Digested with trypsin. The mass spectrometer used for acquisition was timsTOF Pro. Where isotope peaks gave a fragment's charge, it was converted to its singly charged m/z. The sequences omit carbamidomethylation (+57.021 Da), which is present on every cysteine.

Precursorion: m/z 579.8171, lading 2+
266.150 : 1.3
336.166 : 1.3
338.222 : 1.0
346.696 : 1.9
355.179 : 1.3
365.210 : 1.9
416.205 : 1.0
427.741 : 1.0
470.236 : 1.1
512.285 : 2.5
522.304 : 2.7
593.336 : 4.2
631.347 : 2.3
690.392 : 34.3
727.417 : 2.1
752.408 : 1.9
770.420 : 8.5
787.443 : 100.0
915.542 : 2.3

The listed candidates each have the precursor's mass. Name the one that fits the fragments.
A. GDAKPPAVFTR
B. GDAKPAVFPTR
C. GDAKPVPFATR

A: GDAKPPAVFTR. b and y ions with a match: 5 for A, 3 for B and 3 for C.

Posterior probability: 99%
Peak labels: 787.443 y7, 690.392 y6, 770.420 y7-NH3, 593.336 y5, 522.304 y4, 512.285 internal PPAVF, 915.542 y8, 266.150 internal PPA